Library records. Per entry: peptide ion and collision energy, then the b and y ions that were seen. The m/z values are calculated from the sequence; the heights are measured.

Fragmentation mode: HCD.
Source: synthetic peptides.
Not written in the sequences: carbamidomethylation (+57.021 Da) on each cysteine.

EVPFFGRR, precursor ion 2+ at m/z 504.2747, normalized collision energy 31
(175.119, 0.080) "y1"
(229.118, 0.040) "b2"
(268.159, 0.030) "y4(2+)"
(388.242, 0.020) "y3"
(390.219, 1.000) "y6(2+)"
(439.753, 0.170) "y7(2+)"
(535.310, 0.040) "y4"
(682.378, 0.030) "y5"
(779.431, 0.130) "y6"
(833.430, 0.030) "b7"

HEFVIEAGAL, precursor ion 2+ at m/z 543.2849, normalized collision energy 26
(132.102, 0.430) "y1"
(203.139, 0.250) "y2"
(260.160, 0.110) "y3"
(267.109, 0.050) "b2"
(313.668, 0.040) "b5(2+)"
(331.198, 0.080) "y4"
(378.190, 0.280) "b6(2+)"
(413.708, 0.660) "b7(2+)"
(442.219, 0.590) "b8(2+)"
(460.240, 0.040) "y5"
(477.738, 0.120) "b9(2+)"
(513.246, 0.210) "b4"
(626.330, 0.290) "b5"
(755.372, 0.550) "b6"
(826.409, 0.240) "b7"
(883.431, 1.000) "b8"
(954.468, 0.650) "b9"

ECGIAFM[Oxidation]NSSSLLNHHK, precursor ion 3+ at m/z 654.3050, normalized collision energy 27
(147.113, 0.082) "y1"
(284.172, 0.020) "y2"
(290.081, 0.082) "b2"
(347.102, 0.041) "b3"
(535.274, 0.041) "y4"
(568.794, 0.041) "y10(2+)"
(642.312, 0.224) "y11(2+)"
(715.846, 0.428) "y12(2+)"
(751.364, 1.000) "y13(2+)"
(807.906, 0.082) "y14(2+)"
(836.417, 0.408) "y15(2+)"
(848.474, 0.041) "y7"
(935.506, 0.061) "y8"
(1022.538, 0.041) "y9"
(1136.581, 0.082) "y10"

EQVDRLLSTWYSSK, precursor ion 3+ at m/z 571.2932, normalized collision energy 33
(147.113, 0.210) "y1"
(161.092, 0.050) "y3(2+)"
(234.145, 0.360) "y2"
(242.624, 0.020) "y4(2+)"
(258.108, 0.140) "b2"
(314.656, 0.010) "b5(2+)"
(321.177, 0.660) "y3"
(335.663, 0.040) "y5(2+)"
(371.198, 0.110) "b6(2+)"
(386.187, 0.030) "y6(2+)"
(484.240, 0.760) "y4"
(486.245, 0.030) "y8(2+)"
(620.838, 0.210) "y10(2+)"
(628.305, 0.050) "b5"
(670.320, 0.560) "y5"
(678.351, 0.580) "y11(2+)"
(727.886, 1.000) "y12(2+)"
(741.389, 0.090) "b6"
(771.367, 0.310) "y6"
(791.915, 0.070) "y13(2+)"
(854.473, 0.030) "b7"
(858.399, 0.800) "y7"
(941.505, 0.020) "b8"
(971.483, 0.140) "y8"
(1042.553, 0.020) "b9"
(1084.567, 0.020) "y9"

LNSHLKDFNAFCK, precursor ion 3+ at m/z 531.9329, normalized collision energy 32
(147.113, 0.290) "y1"
(228.134, 0.300) "b2"
(307.143, 0.730) "y2"
(404.719, 0.050) "b7(2+)"
(452.225, 0.160) "b4"
(454.212, 0.560) "y3"
(478.253, 0.050) "b8(2+)"
(515.245, 0.130) "y8(2+)"
(525.249, 0.720) "y4"
(565.309, 0.140) "b5"
(570.793, 0.050) "b10(2+)"
(571.787, 0.170) "y9(2+)"
(639.292, 0.410) "y5"
(640.316, 0.570) "y10(2+)"
(644.328, 0.030) "b11(2+)"
(683.832, 0.770) "y11(2+)"
(724.343, 0.100) "b12(2+)"
(740.854, 1.000) "y12(2+)"
(786.360, 0.260) "y6"
(808.431, 0.090) "b7"
(901.387, 0.470) "y7"
(955.500, 0.040) "b8"
(1029.482, 0.460) "y8"
(1142.566, 0.310) "y9"